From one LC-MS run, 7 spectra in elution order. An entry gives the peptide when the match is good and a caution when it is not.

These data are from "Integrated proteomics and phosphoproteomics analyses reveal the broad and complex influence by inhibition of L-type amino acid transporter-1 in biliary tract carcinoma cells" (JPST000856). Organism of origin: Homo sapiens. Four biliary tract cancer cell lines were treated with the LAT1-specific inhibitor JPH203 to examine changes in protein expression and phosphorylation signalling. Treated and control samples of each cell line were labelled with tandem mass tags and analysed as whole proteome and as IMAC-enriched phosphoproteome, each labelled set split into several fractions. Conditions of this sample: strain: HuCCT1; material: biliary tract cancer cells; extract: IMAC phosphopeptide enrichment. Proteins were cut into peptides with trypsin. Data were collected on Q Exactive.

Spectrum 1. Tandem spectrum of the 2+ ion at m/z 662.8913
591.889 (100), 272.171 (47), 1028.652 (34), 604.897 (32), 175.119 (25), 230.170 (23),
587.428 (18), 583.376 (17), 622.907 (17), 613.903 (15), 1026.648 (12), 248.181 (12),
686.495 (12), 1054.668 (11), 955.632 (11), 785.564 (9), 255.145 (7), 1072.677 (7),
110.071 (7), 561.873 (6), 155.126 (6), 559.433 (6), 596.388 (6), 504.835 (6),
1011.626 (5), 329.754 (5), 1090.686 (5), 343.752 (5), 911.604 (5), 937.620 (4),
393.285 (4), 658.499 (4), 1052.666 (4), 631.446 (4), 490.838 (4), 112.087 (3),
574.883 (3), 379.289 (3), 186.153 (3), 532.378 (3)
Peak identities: {"175.119": "y1", "272.171": "y2", "587.428": "b1", "686.495": "b2", "785.564": "b3", "255.145": "y2-NH3", "955.632": "b5-H3PO4", "559.433": "a1", "658.499": "a2", "613.903": "precursor-H3PO4^2", "112.087": "imm R-NH3", "230.170": "intact tag"}
Putative peptide: [+229.1629]-K[+229.1629]VVTS[+79.9663]PR 95%
Calculated mass: 1323.7681 Da
Share of listed intensity explained: 35%
Observed mass: 1323.768 Da

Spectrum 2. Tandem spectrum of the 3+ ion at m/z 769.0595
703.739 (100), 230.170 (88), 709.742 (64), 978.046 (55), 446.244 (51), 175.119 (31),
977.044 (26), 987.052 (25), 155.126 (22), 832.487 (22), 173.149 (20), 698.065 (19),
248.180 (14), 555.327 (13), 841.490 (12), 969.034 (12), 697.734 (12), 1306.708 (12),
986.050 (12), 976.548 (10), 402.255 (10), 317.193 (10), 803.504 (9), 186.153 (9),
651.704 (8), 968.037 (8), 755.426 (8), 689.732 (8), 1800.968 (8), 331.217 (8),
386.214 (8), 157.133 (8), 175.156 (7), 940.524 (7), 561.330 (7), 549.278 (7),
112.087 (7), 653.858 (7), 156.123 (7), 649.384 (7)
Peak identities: {"175.119": "y1", "317.193": "y3", "331.217": "b1", "446.244": "b2", "803.504": "b3", "402.255": "b3^2", "386.214": "y4-H3PO4", "549.278": "y5-H3PO4", "112.087": "imm R-NH3", "230.170": "intact tag"}
Putative peptide: [+229.1629]-TDK[+229.1629]PY[+79.9663]SAK[+229.1629]YS[+79.9663]AAR 55% / [+229.1629]-TDK[+229.1629]PYS[+79.9663]AK[+229.1629]YS[+79.9663]AAR 40%
Observed mass: 2304.157 Da

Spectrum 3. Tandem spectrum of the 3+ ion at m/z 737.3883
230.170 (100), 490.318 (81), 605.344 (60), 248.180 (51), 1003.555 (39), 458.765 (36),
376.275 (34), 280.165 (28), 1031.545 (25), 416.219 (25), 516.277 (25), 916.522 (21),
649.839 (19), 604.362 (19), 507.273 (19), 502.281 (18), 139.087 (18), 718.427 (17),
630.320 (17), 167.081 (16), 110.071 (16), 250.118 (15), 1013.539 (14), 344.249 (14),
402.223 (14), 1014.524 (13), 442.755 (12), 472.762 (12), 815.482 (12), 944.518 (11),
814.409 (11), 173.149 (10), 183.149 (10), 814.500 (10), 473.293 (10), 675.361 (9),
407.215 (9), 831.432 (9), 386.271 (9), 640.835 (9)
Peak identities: {"376.275": "y1", "490.318": "y2", "604.362": "y3", "814.500": "y5", "386.271": "b1", "831.432": "b5", "416.219": "b5^2", "944.518": "b6", "472.762": "b6^2", "1031.545": "b7", "516.277": "b7^2", "473.293": "y2-NH3", "630.320": "b3-NH3", "814.409": "b5-NH3", "407.215": "b5-H2O^2", "1013.539": "b7-H2O", "1014.524": "b7-NH3", "507.273": "b7-H2O^2", "649.839": "b10-H3PO4^2", "916.522": "a6", "1003.555": "a7", "230.170": "intact tag"}
Putative peptide: [+229.1629]-RTC[+57.0215]PSLSPTS[+79.9663]PLNNK[+229.1629] 80% / [+229.1629]-RTC[+57.0215]PSLSPT[+79.9663]SPLNNK[+229.1629] 15%
Observed mass: 2209.143 Da

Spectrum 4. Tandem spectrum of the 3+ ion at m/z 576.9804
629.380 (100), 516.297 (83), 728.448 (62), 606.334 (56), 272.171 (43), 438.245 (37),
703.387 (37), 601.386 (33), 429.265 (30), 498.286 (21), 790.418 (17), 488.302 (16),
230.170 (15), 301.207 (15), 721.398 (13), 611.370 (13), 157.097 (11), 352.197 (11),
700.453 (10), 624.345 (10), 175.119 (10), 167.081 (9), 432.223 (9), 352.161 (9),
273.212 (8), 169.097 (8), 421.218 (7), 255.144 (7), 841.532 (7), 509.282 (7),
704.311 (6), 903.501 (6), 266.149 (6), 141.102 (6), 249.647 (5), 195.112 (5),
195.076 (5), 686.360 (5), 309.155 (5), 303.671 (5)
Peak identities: {"175.119": "y1", "272.171": "y2", "704.311": "y6", "301.207": "b1", "429.265": "b2", "516.297": "b3", "629.380": "b4", "728.448": "b5", "841.532": "b6", "255.144": "y2-NH3", "438.245": "y4-H3PO4", "509.282": "y5-H3PO4", "606.334": "y6-H3PO4", "303.671": "y6-H3PO4^2", "703.387": "y7-H3PO4", "352.197": "y7-H3PO4^2", "790.418": "y8-H3PO4", "903.501": "y9-H3PO4", "498.286": "b3-H2O", "611.370": "b4-H2O", "273.212": "a1", "488.302": "a3", "601.386": "a4", "700.453": "a5", "141.102": "internal PA-CO", "169.097": "internal PA", "195.112": "internal PP", "266.149": "internal PPA", "230.170": "intact tag"}
Putative peptide: [+229.1629]-AQSLVISPPAPS[+79.9663]PR 99%
Calculated mass: 1727.9174 Da
Share of listed intensity explained: 88%
Observed mass: 1727.919 Da

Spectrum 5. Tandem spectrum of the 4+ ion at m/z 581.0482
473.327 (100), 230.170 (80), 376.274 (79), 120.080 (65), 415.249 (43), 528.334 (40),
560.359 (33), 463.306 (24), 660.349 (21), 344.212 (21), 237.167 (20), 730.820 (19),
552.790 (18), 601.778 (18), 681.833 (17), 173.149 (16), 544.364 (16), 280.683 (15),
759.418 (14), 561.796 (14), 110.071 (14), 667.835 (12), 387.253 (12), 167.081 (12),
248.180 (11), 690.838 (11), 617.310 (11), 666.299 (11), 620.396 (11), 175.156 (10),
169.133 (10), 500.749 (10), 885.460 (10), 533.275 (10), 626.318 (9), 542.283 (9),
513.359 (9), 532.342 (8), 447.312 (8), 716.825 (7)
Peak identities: {"376.274": "y1", "473.327": "y2", "237.167": "y2^2", "620.396": "y3", "500.749": "b4^2", "601.778": "b6^2", "666.299": "b7^2", "730.820": "b8^2", "552.790": "b6-H3PO4^2", "617.310": "b7-H3PO4^2", "681.833": "b8-H3PO4^2", "120.080": "imm F", "230.170": "intact tag"}
Putative peptide: [+229.1629]-S[+79.9663]MDK[+229.1629]SDEELQFPK[+229.1629] 85% / [+229.1629]-SMDK[+229.1629]S[+79.9663]DEELQFPK[+229.1629] 10%
Calculated mass: 2320.1631 Da
Share of listed intensity explained: 52%
Observed mass: 2320.164 Da

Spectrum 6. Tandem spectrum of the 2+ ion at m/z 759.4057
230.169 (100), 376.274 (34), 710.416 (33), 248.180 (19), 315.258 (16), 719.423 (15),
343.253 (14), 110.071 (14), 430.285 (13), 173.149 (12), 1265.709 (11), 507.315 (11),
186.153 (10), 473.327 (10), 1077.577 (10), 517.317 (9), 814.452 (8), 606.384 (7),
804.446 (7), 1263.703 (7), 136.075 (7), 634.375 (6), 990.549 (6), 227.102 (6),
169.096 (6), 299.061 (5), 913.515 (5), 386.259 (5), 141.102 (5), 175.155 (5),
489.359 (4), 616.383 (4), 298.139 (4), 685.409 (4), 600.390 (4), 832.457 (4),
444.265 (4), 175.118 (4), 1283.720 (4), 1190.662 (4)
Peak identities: {"376.274": "y1", "507.315": "y2", "606.384": "y3", "343.253": "b1", "430.285": "b2", "517.317": "b3", "616.383": "b4", "804.446": "y5-H3PO4", "990.549": "y7-H3PO4", "1077.577": "y8-H3PO4", "685.409": "b5-H3PO4", "814.452": "b6-H3PO4", "913.515": "b7-H3PO4", "315.258": "a1", "710.416": "precursor-H3PO4^2", "230.169": "intact tag"}
Putative peptide: [+229.1629]-ISSVS[+79.9663]EVMK[+229.1629] 99%
Calculated mass: 1516.7978 Da
Share of listed intensity explained: 62%
Observed mass: 1516.797 Da

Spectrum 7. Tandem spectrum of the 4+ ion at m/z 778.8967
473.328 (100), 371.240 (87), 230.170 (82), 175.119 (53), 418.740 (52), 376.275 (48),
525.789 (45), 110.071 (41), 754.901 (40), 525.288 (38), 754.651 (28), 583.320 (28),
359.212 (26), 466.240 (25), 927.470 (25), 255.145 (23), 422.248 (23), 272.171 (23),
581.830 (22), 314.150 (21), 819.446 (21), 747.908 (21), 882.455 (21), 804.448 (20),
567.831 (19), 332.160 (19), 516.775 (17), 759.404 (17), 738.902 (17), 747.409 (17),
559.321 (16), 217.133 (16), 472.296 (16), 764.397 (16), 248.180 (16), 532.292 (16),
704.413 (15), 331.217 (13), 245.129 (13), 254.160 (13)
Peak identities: {"175.119": "y1", "272.171": "y2", "371.240": "y3", "583.320": "y5", "418.740": "y7^2", "359.212": "b1", "472.296": "b2", "422.248": "b5^2", "254.160": "y2-H2O", "255.145": "y2-NH3", "819.446": "y7-NH3", "525.288": "b7-H3PO4^2", "581.830": "b8-H3PO4^2", "747.409": "b11-H3PO4^2", "331.217": "a1", "217.133": "internal PF-CO", "245.129": "internal PF", "314.150": "internal PFS-H2O", "332.160": "internal PFS", "466.240": "internal PRPD", "110.071": "imm H", "230.170": "intact tag", "525.789": "b7-H3PO4^2 M+1", "747.908": "b11-H3PO4^2 M+1"}
Putative peptide: [+229.1629]-ELTNRHS[+79.9663]LPFSLPSQMEPRPDVPR 65% / [+229.1629]-ELT[+79.9663]NRHSLPFSLPSQMEPRPDVPR 15% / other 20%
Observed mass: 3111.558 Da